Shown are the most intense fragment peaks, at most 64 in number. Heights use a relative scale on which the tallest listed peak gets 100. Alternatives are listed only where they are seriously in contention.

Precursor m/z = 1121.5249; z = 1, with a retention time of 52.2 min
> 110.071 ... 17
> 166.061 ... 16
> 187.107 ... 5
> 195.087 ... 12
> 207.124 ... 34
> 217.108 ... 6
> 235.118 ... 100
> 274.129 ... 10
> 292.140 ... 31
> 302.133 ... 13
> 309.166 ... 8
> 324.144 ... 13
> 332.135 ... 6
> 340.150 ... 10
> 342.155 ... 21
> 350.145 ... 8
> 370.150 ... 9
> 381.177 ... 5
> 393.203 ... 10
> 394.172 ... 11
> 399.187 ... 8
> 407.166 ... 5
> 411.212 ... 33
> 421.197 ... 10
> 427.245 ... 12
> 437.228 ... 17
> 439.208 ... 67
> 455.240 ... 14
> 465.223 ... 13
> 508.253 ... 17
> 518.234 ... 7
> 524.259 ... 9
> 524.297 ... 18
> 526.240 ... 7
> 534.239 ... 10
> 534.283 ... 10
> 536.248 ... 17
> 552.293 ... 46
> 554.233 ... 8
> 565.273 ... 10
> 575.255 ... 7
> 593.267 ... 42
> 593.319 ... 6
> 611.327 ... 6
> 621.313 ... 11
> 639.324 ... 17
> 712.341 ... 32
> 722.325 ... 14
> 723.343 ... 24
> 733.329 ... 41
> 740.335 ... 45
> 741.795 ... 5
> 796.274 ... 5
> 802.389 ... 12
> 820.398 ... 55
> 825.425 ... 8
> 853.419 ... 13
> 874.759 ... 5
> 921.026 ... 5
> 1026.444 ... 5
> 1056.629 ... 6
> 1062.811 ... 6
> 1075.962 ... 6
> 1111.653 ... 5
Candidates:
  SVDPHGFISY (99%)
Formula: C52H72N12O16; Calculated mass: 1120.5189 Da; Backbone bonds with an ion: 7 of 9; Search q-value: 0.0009; Protein: Mitochondrial import inner membrane translocase subunit TIM50 (TIMM50, Q3ZCQ8); Protein positions: 207-216; Taxon: Homo sapiens; Residues the ladder does not order: S1-V2, S9-Y10
Peaks accounted for:
m/z 723.343: y(6)
m/z 820.398: y(7)
m/z 187.107: b(2)
m/z 302.133: b(3)
m/z 399.187: b(4)
m/z 536.248: b(5)
m/z 593.267: b(6)
m/z 740.335: b(7)
m/z 853.419: b(8)
m/z 802.389: y(7)-H2O
m/z 518.234: b(5)-H2O
m/z 575.255: b(6)-H2O
m/z 722.325: b(7)-H2O
m/z 508.253: a(5)
m/z 565.273: a(6)
m/z 712.341: a(7)
m/z 825.425: a(8)
m/z 292.140: PHG internal
m/z 342.155: HGF internal
m/z 350.145: DPH internal
m/z 407.166: DPHG internal
m/z 439.208: PHGF internal
m/z 455.240: HGFI internal
m/z 552.293: PHGFI internal
m/z 639.324: PHGFIS internal
m/z 110.071: immonium H

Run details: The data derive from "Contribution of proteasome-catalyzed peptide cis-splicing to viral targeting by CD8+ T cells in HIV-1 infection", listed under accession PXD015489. Source organism: Homo sapiens. Recorded for this sample: strain: C8166; material: T cell line cells; treatment: HIV-1 IIIB infection; extract: HLA class I-bound peptides (W6/32 immunoprecipitation). The peptides were analyzed without enzymatic digestion. Recorded on Orbitrap Fusion Lumos.